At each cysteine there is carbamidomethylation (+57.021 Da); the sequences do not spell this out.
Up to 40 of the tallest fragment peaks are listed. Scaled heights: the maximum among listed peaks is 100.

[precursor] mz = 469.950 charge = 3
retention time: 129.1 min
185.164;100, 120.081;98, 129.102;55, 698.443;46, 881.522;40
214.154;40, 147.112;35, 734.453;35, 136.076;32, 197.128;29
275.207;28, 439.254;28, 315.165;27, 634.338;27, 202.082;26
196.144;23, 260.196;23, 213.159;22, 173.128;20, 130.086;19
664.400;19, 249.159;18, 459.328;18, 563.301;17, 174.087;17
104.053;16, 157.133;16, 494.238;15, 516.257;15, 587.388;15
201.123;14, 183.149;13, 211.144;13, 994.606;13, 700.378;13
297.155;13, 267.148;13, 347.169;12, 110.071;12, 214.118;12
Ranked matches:
* LVNSLFFQAIKK (confidence 0.80)
* LVNSLFFQALKK (confidence 0.20)
Mass alone cannot separate the I and L versions.
Observed mass: 1406.828 Da
Matched peaks (top candidate):
- imm F, 120.08
- y(1)-H2O, 129.10
- y(1)-NH3, 130.09
- y(1), 147.11
- internal-SL-CO, 173.13
- internal-NS-CO, 174.09
- a(2), 185.16
- internal-SL, 201.12
- internal-NS, 202.08
- b(2), 213.16
- internal-VN, 214.12
- y(2), 275.21
- internal-NSL-H2O, 297.16
- internal-NSL, 315.17
- internal-FQA, 347.17
- y(4), 459.33
- internal-FFQA, 494.24
- y(5), 587.39
- y(6), 734.45
- y(7), 881.52
- y(8), 994.61

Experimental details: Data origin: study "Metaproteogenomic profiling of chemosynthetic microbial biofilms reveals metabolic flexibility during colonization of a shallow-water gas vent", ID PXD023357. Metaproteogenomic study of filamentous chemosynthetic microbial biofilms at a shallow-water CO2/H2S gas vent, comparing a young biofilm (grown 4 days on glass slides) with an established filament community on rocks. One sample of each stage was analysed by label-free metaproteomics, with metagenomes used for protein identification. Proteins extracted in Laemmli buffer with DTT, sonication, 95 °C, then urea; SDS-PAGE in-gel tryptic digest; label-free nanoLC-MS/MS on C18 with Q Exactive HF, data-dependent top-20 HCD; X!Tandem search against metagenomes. The sample: organism: microbial mat metagenome (Epsilon- and Gammaproteobacteria); material: filamentous microbial biofilm; setting: shallow-water marine gas vent, about 3 m depth; extract: total protein, Laemmli buffer and urea, in-gel trypsin digest; method: label-free nanoLC-MS/MS, C18, Q Exactive HF, data-dependent acquisition. The digestion used trypsin.